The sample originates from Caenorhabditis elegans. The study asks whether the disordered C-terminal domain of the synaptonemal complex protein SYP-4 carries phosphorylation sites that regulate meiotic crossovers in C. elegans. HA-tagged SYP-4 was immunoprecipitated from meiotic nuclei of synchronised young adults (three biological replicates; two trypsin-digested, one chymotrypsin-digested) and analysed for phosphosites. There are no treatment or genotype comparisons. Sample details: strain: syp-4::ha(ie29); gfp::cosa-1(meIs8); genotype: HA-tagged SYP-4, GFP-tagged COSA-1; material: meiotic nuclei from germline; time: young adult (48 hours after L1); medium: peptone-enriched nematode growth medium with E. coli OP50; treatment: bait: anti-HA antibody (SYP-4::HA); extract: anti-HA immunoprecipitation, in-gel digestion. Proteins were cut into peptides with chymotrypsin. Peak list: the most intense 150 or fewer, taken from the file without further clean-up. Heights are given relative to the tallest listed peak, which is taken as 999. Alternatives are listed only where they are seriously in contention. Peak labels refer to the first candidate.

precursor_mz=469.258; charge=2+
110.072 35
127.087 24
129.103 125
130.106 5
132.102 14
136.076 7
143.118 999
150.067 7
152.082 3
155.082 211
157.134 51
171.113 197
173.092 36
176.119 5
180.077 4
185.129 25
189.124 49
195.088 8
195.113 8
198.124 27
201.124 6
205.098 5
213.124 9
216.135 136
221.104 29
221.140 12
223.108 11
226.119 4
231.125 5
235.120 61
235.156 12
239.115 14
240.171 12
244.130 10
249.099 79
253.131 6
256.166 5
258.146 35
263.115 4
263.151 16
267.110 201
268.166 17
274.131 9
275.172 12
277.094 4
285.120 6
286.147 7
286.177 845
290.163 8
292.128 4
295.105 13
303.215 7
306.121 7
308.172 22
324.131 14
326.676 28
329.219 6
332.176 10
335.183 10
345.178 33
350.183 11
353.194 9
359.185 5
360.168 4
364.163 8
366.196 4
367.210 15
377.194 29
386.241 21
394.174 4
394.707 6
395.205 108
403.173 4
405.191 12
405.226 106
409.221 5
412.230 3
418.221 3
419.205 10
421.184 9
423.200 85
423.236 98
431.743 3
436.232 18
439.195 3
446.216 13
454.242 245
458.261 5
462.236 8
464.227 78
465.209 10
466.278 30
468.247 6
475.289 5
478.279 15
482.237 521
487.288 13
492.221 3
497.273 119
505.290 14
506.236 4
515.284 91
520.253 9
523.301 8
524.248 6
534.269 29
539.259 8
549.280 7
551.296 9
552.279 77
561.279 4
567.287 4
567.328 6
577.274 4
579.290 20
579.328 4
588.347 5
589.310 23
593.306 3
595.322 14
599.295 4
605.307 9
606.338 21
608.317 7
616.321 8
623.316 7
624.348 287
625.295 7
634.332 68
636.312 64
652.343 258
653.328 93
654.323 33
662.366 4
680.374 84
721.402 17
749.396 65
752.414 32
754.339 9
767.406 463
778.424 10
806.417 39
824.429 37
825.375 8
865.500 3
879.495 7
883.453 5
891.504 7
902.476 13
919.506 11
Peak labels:
132.10  y1 +L
189.12  y2 +G
286.18  y3 +P
423.24  y4 +H
552.28  y5 +E
680.37  y6 +K
767.41  y7 +S
171.11  b2 +GI
258.15  b3 +S
386.24  b4 +K
515.28  b5 +E
652.34  b6 +H
326.68  b6^2+
749.40  b7 +P
806.42  b8 +G
268.17  y3-18
405.23  y4-18
534.27  y5-18
662.37  y6-18
332.18  y6-17^2+
431.74  y8-18^2+
497.27  b5-18
634.33  b6-18
366.20  b7-18^2+
394.71  b8-18^2+
143.12  a2
487.29  a5
624.35  a6
721.40  a7
778.42  a8
127.09  int(PG-28)
155.08  int(PG)
198.12  int(SK-18)
201.12  int(IS)
216.14  int(SK)
235.12  int(HP)
239.12  int(EH-28)
249.10  int(EH-18)
267.11  int(EH)
329.22  int(ISK)
345.18  int(SKE)
364.16  int(EHP)
377.19  int(KEH-18)
395.21  int(KEH)
421.18  int(EHPG)
458.26  int(ISKE)
482.24  int(SKEH)
110.07  Imm-H
Candidate sequences:
- GISKEHPGL 99%
Mods: none
Formula: C41H68N12O13
Calculated monoisotopic mass: 936.5029 Da
Neutral mass: 936.501 Da
Stretches of unproven order: G1-I2